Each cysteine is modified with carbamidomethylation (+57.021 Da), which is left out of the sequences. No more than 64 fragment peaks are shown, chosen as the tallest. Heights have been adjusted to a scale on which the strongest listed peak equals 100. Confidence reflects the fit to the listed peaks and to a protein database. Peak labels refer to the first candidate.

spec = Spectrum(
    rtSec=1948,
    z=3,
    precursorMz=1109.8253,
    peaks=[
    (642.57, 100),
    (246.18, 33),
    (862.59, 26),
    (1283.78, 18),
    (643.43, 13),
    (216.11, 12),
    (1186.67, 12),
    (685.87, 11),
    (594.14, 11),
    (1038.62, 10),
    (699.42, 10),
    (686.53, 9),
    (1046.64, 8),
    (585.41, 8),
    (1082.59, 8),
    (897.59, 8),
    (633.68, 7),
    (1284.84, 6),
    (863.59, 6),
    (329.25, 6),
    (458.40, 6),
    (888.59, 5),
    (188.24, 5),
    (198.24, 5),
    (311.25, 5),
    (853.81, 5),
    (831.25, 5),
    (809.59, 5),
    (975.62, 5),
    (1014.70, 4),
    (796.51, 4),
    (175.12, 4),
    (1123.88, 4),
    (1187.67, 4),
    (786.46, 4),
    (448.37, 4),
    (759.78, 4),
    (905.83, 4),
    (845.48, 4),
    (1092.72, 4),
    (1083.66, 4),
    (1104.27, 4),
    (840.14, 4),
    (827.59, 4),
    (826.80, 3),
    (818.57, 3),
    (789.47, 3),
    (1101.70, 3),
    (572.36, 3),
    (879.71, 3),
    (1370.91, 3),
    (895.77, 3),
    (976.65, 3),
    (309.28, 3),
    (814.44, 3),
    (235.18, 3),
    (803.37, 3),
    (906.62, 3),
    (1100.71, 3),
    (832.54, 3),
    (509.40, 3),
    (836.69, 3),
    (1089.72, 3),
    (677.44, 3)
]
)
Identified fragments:
ion	m/z
y1 +R	175.12
y2 +A	246.18
y4 +SD	448.37
y5 +H	585.41
y6 +N	699.42
y8 +IY	975.62
y9 +N	1089.72
y10 +P	1186.67
y10 2+	594.14
y11 +P	1283.78
y11 2+	642.57
y12 +S	1370.91
y12 2+	685.87
y16 2+	895.77
y20 2+	1123.88
y27 3+	1038.62
b2 +NT	216.11
b3 +L	329.25
b4 +E	458.40
b5 +N	572.36
b9	1082.59
y7-NH3	845.48
b2-H2O	198.24
b3-H2O	311.25
b7-NH3	814.44
a2	188.24
y7 or b15 2+	862.59
y8 isotope	976.65
b9 isotope	1083.66
y10 isotope	1187.67
y11 isotope	1284.84
Best candidate: NTLENCVNHPCQANASFSPPNIYNHSDAR
Reliability: 99%
Molecular formula: C138H207N45O48S2 | Monoisotopic mass: 3326.4582 Da | Precursor error: -1.2 ppm | Cleavages seen: 16 of 28 | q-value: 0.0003 | Residues whose order the peaks leave open: N1-T2, C6-H9, P10-A13, N14-F17, I22-Y23, S26-D27

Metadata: Sample conditions: run type: standard; material: synthetic tryptic peptide pool. Instrument: Orbitrap Fusion ETD, HCD. MS2 resolution: low (0.5 m/z tolerance). The peptides are synthetic standards.